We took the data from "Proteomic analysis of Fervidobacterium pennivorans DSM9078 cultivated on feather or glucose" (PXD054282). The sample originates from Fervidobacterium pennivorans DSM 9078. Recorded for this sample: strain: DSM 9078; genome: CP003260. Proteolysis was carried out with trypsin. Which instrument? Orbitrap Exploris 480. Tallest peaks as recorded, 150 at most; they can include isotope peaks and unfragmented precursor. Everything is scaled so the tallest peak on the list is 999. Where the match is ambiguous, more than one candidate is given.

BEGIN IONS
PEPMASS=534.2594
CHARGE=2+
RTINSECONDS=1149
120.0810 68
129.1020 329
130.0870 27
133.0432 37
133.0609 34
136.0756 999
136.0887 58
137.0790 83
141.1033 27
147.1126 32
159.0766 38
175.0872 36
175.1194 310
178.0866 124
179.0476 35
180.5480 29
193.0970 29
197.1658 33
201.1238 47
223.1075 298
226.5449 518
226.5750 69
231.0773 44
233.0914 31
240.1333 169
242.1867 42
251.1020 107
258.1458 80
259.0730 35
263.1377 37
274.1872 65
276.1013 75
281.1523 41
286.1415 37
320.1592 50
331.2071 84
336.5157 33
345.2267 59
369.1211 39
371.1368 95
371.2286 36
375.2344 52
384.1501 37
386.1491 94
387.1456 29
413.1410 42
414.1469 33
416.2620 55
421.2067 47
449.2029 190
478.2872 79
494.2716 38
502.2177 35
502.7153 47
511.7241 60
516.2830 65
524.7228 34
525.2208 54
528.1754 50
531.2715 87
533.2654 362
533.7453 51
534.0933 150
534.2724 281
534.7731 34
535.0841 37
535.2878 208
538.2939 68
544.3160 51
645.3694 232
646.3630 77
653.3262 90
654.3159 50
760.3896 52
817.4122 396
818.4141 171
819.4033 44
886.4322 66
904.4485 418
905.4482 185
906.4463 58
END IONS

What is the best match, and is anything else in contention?
YSGDTQAGIR (99%)

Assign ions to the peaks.
136.0756 [imm(Y)] | 137.0790 [imm(Y) iso1] | 175.1194 [y1+] | 223.1075 [a2+] | 233.0914 [b2-H2O+] | 251.1020 [b2+] | 345.2267 [y3+] | 416.2620 [y4+] | 544.3160 [y5+] | 645.3694 [y6+] | 760.3896 [y7+] | 817.4122 [y8+] | 818.4141 [y8+ iso1] | 886.4322 [y9-H2O+] | 904.4485 [y9+] | 905.4482 [y9+ iso1] | 906.4463 [y9+ iso2]

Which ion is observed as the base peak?
You are looking at imm(Y) at m/z 136.0756, which corresponds to the immonium ion of tyrosine.

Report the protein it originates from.
Alpha-amylase (Ferpe_1457, H9UDD3), residues 662 to 671.